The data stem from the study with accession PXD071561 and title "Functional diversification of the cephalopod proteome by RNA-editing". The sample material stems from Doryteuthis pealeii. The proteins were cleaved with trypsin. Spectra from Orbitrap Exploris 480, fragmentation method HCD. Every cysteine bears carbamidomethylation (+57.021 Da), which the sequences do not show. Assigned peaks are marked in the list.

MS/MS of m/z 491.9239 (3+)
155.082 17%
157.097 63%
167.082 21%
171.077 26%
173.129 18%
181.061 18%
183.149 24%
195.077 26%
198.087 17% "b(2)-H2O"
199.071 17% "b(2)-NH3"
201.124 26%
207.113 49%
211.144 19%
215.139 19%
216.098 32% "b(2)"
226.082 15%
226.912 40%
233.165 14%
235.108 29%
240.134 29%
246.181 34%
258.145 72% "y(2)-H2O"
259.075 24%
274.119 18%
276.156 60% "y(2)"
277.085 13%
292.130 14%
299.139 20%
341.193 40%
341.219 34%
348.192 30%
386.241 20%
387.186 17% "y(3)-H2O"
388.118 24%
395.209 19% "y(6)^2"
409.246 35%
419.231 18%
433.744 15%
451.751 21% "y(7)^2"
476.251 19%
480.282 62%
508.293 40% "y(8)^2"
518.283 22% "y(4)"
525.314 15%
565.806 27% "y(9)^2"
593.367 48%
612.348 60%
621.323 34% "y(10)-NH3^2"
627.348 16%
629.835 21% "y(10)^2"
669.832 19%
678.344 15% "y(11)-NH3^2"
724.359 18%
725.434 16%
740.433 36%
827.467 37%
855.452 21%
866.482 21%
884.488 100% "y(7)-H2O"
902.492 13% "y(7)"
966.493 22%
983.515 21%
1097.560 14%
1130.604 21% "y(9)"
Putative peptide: TNQDLLRDLEEK
Chance of being right: 0.99
Chemical formula: C61H104N18O24 | Monoisotopic mass: 1472.7471 Da | Intensity explained: 31% | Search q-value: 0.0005 | Residues whose order the peaks leave open: T1-N2, R7-D8, L9-E10, E11-K12